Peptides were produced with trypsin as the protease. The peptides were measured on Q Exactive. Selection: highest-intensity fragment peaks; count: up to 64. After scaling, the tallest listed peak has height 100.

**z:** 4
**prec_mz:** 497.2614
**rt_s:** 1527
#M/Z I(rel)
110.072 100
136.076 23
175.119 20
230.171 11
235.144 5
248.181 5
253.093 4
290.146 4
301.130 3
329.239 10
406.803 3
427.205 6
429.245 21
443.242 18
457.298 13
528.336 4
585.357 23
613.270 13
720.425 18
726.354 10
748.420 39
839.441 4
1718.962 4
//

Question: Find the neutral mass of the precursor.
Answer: Using (m/z − 1.00728) × 4, the mass is 1985.016 Da.

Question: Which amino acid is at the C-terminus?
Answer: Arginine [R].

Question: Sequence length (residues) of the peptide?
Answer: 15 residues long.

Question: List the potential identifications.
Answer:
  [+229.1629]-VQAGYHYVILGEHDR 0.99

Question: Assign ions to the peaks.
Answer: H immonium at 110.072, Y immonium at 136.076, y1 at 175.119, cleaved tag at 230.171, internal HD at 253.093, y2 at 290.146, internal YH at 301.130, b1 at 329.239, y3 at 427.205, b6²⁺ at 443.242, b2 at 457.298, b3 at 528.336, b4 at 585.357, y5 at 613.270, a5 at 720.425, y6 at 726.354, b5 at 748.420, y7 at 839.441

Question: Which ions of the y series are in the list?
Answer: y1, y2, y3, y5, y6 and y7.